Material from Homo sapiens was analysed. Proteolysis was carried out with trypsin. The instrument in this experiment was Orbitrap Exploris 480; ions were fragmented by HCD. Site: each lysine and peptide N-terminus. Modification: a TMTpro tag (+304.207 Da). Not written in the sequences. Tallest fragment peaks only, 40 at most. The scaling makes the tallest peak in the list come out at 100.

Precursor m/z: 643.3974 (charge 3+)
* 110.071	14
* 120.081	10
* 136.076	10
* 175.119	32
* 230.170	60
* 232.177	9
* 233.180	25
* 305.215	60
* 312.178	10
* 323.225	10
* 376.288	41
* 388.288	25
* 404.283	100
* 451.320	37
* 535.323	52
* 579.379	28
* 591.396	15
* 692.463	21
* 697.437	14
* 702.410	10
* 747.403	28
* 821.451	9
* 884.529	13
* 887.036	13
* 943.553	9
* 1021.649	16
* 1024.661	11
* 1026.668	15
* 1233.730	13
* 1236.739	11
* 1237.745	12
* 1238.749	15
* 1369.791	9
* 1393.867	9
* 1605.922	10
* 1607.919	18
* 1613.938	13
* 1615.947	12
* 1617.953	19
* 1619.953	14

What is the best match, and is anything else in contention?
VMPDGKIQK [99%]

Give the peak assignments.
404.283  b(1)
305.215  intact tag
535.323  b(2)
376.288  a(1)
451.320  y(1)
579.379  y(2)
747.403  b(4)
692.463  y(3)
591.396  y(5)^2
697.437  y(7)^2
702.410  internal PDGK
943.553  internal PDGKIQ
1393.867  y(7)

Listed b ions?
b1, b2 and b4.

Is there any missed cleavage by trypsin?
Missed cleavages: 1; C-terminal to K6.